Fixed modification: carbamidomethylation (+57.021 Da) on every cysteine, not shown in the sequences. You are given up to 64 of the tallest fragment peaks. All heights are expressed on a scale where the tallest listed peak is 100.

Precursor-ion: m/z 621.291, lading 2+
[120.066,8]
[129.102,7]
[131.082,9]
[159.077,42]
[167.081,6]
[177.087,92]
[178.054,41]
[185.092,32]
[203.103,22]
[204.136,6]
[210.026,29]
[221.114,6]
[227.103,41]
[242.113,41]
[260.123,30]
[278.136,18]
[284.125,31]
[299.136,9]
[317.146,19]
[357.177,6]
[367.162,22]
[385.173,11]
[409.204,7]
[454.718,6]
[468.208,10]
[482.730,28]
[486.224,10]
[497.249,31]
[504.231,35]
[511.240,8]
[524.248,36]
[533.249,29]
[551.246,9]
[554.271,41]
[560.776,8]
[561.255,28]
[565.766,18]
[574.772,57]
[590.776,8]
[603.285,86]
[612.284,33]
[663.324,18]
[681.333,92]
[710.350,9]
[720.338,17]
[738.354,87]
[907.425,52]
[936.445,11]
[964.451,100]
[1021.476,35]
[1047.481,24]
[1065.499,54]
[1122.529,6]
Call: RPGGEPSPEGTTG
Est. probability: 85%
Next best: other, probability 15%
Mods: none
Theoretical neutral mass: 1240.5684 Da
Share of listed intensity explained: 62%
Species: Homo sapiens
Precursor neutral mass: 1240.567 Da
Termini: one end was not made by the enzyme
Peak assignments:
964.451 → b10
177.087 → y2
681.333 → b7
574.772 → b12-H2O++
1065.499 → b11
907.425 → b9
159.077 → y2-H2O
227.103 → internal EP
524.248 → b11-H2O++
612.284 → precursor-H2O++
185.092 → internal PS
497.249 → b5
284.125 → internal GEP
260.123 → y3-H2O
533.249 → b11++
482.730 → b10++
561.255 → y6
1047.481 → b11-H2O
203.103 → internal TT
317.146 → y4-H2O
278.136 → y3
663.324 → b7-H2O
385.173 → internal PEGT
486.224 → internal PEGTT
468.208 → internal PSPEG
167.081 → internal PS-H2O

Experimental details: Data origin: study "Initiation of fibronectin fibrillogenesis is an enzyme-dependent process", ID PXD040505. Material from Homo sapiens was analysed. The protein sample was treated with trypsin for digestion. Fragmentation was carried out by HCD.